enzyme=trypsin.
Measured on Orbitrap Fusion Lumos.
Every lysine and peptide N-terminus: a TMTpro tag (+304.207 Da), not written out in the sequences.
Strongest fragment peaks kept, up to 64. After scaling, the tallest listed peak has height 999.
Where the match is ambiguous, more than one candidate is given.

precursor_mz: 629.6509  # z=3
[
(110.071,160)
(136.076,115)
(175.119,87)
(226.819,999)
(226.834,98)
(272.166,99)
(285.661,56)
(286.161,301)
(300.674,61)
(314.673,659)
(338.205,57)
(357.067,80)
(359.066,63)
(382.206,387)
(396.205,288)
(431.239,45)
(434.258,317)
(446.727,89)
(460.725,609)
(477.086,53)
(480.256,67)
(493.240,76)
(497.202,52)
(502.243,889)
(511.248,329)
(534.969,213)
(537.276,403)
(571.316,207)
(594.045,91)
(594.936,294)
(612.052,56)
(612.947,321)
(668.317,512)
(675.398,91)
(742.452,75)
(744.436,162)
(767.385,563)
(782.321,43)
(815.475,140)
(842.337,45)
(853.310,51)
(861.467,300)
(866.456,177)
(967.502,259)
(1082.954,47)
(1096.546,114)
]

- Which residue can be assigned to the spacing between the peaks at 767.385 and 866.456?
  Gap of 99.071 observed, consistent with residue mass 99.068 for valine (V).

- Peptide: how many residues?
  The peptide has 14 residues.

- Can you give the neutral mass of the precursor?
  Neutral mass = 3 × (m/z − 1.00728) = 1885.931 Da.

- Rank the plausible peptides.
  EHGYETVVMGASFR
Confidence: 0.99

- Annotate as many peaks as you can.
  110.071 immonium H
136.076 immonium Y
175.119 y1
286.161 b2++
314.673 b3++
396.205 b4++
434.258 b1
460.725 b5++
480.256 y4
502.243 b6-H2O++
511.248 b6++
537.276 y5
571.316 b2
668.317 y6
767.385 y7
866.456 y8
967.502 y9
1096.546 y10

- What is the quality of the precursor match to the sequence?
  Error in ppm: -0.5 (calculated m/z 629.6512).